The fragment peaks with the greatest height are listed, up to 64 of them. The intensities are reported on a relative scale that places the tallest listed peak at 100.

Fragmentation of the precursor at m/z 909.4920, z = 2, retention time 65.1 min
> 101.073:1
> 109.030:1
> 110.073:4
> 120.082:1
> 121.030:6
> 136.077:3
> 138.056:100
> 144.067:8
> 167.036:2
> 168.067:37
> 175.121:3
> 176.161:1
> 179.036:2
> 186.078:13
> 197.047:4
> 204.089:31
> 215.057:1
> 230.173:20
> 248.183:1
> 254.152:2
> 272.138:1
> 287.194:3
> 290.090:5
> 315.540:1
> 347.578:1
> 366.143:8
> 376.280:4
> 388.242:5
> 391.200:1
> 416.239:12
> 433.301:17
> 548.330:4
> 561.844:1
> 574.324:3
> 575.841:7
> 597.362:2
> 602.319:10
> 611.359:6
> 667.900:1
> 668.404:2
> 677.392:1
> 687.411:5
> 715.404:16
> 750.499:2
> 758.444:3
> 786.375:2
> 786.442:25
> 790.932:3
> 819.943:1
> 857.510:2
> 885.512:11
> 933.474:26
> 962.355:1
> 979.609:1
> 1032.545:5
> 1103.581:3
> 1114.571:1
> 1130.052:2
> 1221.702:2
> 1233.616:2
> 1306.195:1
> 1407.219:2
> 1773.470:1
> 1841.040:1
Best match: (+229.16)-GEWLAVPC(+57.02)QDGK(+229.16)
Probability correct: 99%
Mods: a TMT 6/10/11-plex tag on the N-terminus, carbamidomethylation on C8 and a TMT 6/10/11-plex tag on K12; Elemental formula: C75[13C]8H130N18[15N]2O23S; Calculated mass: 1816.9548 Da; Error: +8.1 ppm; Share of listed intensity explained: 38%; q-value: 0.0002; Precursor neutral mass: 1816.969 Da; Order taken from the database: P7-Q9
Assignments: Q immonium at 101.073, cleaved tag at 230.173, b1+ at 287.194, y1+ at 376.280, a2+ at 388.242, b2+ at 416.239, y2+ at 433.301, y3+ at 548.330, a3+ at 574.324, b3+ at 602.319, a4+ at 687.411, b4+ at 715.404, a5+ at 758.444, b5+ at 786.442, b6+ at 885.512, y6+ at 933.474, y7+ at 1032.545, y8+ at 1103.581

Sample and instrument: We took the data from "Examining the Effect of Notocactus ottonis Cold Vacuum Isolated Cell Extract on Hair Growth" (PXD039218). Skin proteins extracted, FASP trypsin digestion, TMT 10-plex labelling, basic pH reversed-phase stage-tip fractionation into 12 fractions, LC-MS/MS on Q Exactive. Experimental condition: organism: Mus musculus; material: skin; treatment: vehicle (propylene glycol, ethanol, water); time: 1 week; fraction: 4. The proteins underwent trypsin digestion. MS instrument: Q Exactive | fragmentation: HCD.